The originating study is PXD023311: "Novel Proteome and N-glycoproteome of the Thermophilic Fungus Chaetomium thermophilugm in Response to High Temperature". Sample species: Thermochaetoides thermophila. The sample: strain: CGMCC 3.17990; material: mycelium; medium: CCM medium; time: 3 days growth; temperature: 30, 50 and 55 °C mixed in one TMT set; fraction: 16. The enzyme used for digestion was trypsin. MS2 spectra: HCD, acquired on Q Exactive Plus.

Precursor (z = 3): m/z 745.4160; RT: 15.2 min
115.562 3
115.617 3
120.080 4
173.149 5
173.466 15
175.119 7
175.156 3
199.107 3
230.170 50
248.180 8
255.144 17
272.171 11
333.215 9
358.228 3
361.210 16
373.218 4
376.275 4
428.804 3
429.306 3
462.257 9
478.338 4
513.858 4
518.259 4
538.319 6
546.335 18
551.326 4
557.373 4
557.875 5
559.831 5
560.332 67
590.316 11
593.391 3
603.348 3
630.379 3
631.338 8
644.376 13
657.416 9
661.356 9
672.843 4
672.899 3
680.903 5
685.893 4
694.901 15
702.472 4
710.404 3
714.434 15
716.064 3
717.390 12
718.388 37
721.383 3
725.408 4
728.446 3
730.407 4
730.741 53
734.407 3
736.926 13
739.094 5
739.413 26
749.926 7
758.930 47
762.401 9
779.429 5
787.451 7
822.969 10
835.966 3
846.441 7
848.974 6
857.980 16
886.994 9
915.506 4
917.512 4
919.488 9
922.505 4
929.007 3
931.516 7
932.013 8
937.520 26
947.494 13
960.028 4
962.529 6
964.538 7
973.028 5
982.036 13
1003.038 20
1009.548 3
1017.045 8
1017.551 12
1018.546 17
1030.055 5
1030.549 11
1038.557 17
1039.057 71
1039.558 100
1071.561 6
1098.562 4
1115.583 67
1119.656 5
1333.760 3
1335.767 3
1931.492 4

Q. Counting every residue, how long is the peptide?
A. Residues: 16.

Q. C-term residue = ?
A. R = arginine.

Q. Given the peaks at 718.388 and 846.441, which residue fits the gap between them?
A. A gap of 128.053 fits glutamine (Q), residue mass 128.059.

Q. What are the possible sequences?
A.
1. [+229.1629]-MTQATK[+229.1629]PATQPTFTPR 99%

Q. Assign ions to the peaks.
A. 120.080: F immonium, 175.119: y1, 199.107: int(PT), 230.170: tag ion, 255.144: y2-NH3, 272.171: y2, 333.215: a1, 361.210: b1, 373.218: y3, 462.257: b2, 551.326: b6-H2O^2, 560.332: b6^2, 590.316: b3, 644.376: b8^2, 661.356: b4, 685.893: b9-H2O^2, 694.901: b9^2, 718.388: y6, 734.407: a5, 736.926: y11^2, 739.413: precursor-H2O^3, 749.926: b10-H2O^2, 758.930: b10^2, 762.401: b5, 787.451: y12^2, 822.969: y13^2, 846.441: y7, 848.974: b12-H2O^2, 857.980: b12^2, 886.994: y14^2, 922.505: b13-H2O^2, 929.007: y15-NH3^2, 931.516: b13^2, 932.013: b13^2 iso1, 937.520: y15^2, 947.494: y8, 973.028: b14-H2O^2, 982.036: b14^2, 1098.562: y10-NH3, 1115.583: y10, 1119.656: b6